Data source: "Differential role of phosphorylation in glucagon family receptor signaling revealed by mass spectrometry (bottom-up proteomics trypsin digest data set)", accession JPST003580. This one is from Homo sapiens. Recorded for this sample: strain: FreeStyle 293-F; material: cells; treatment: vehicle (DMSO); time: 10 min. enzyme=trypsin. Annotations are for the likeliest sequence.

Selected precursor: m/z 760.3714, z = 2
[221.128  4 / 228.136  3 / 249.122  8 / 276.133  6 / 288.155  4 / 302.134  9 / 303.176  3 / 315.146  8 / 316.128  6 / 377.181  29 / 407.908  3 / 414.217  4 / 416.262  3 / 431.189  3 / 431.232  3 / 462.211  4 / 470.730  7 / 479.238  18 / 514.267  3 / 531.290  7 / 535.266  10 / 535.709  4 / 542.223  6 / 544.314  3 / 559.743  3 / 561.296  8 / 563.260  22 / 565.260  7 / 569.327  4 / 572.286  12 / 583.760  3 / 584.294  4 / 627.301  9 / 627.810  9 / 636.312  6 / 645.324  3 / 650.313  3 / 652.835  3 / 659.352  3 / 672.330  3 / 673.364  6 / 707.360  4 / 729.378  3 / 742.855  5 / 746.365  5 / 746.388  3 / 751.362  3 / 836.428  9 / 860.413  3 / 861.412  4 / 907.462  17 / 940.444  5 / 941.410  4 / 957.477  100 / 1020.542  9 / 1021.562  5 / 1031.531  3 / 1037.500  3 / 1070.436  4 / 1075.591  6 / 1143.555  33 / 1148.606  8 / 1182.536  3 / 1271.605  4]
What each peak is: 303.176 = y2 +QR | 416.262 = y3 +I | 531.290 = y4 +D | 659.352 = y5 +Q | 746.388 = y6 +S | 860.413 = y7 +N | 957.477 = y8 +P | 479.238 = y8++ | 1143.555 = y9 +W | 572.286 = y9++ | 1271.605 = y10 +Q | 636.312 = y10++ | 249.122 = b2 +TF | 377.181 = b3 +Q | 563.260 = b4 +W | 514.267 = y4-NH3 | 940.444 = y8-NH3 | 470.730 = y8-NH3++ | 627.301 = y10-H2O++ | 221.128 = a2 | 535.266 = a4 | 751.362 = precursor-H2O++ | 276.133 = internal FQ | 315.146 = internal QW | 462.211 = internal FQW | 542.223 = internal PNSQD
Likeliest peptide: TFQWPNSQDIQR, confident
Mods: none; Chemical formula: C67H98N20O21; Theoretical neutral mass: 1518.7215 Da; Precursor mass error: +4.4 ppm; Intensity explained: 63%; Cleavages seen: 9 of 11; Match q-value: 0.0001; Measured neutral mass: 1518.728 Da; Order not fixed by the main ion series: T1-F2, Q11-R12
Another precursor seems to contribute: TAEAQLAYELQGAR, charge 2, m/z 760.89; its peaks: 302.134 = b3 | 673.364 = y6 | 836.428 = y7 | 907.462 = y8 | 1020.542 = y9 | 1148.606 = y10